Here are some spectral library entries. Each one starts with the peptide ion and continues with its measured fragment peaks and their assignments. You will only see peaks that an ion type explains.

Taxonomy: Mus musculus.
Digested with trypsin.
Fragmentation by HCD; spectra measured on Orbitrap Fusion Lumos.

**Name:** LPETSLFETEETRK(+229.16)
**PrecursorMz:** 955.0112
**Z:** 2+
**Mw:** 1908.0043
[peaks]
[1268.6676,999] y8
[1122.6022,975] y7 isotope
[230.1698,953] cleaved tag
[992.5569,905] y6
[376.2754,791] y1
[1121.6000,770] y7
[328.1500,750] internal-PET
[633.4240,609] y3
[946.5043,540] parent-17^2
[510.2557,484] b5-18
[1381.7502,451] y9
[310.1394,443] internal-PET-18
[211.1438,400] b2
[500.2715,385] a5
[1468.7823,378] y10
[1104.5803,371] y7-17
[183.1488,363] a2
[898.4675,349] y13^2
[975.5307,328] y6-17
[340.1861,295] b3
[1681.8628,294] y12-18 isotope
[1251.6445,282] y8-17
[1569.8322,265] y11
[762.4668,250] y4
[1451.7700,216] y10-17
[1365.7295,214] y9-17 isotope
[1680.8529,206] y12-18
[322.1756,203] b3-18
[785.4194,202] y11^2
[415.1820,197] internal-PETS
[528.2663,194] b5
[745.4407,187] y4-17
[892.5137,186] y5 isotope
[1698.8770,181] y12
[1103.5870,180] y7-18
[616.3980,171] y3-17
[891.5085,169] y5
[1364.7305,164] y9-17
[874.4851,159] y5-17
[532.3770,122] y2
[441.2338,120] b4
[515.3497,117] y2-17
Reliability: 99%

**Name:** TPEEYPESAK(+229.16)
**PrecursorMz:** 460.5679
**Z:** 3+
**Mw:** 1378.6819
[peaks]
[376.2759,999] y1
[534.3450,702] y3
[457.1931,546] b4
[447.3130,538] y2
[227.1026,346] internal-PE
[356.1454,338] internal-PEE
[620.2561,306] b5
[199.1078,274] b2
[592.2614,248] a5
[645.3767,239] y4-18
[230.1702,230] cleaved tag
[328.1505,227] b3
[136.0757,223] Imm-Y
[602.2458,149] b5-18
[519.2087,136] internal-PEEY
[310.1398,113] b3-18
[663.3870,109] y4
[439.1826,97] b4-18
[171.1128,93] a2
[429.1979,86] a4
[259.0926,61] internal-EE
[742.4293,54] y5-18
[516.3346,54] y3-18
[371.7186,47] y5-18^2
[422.1559,45] internal-EEY
[296.1241,41] internal-PES-18
[181.0971,39] b2-18
[241.0817,35] internal-EE-18
[231.0976,30] internal-EE-28
[293.1134,30] internal-EY
[265.1183,30] internal-EY-28
[760.4399,25] y5
[159.0766,25] internal-SA
[404.1453,23] internal-EEY-18
[359.2495,23] y1-17
[314.1348,22] internal-PES
[261.1234,19] internal-YP
[209.0922,19] internal-PE-18
[717.3085,19] b6
[338.1347,17] internal-PEE-18
[275.1028,16] internal-EY-18
[390.1664,15] internal-EYP
[224.1603,11] y2^2
[846.3491,11] b7
[616.2614,11] internal-PEEYP
Reliability: 99%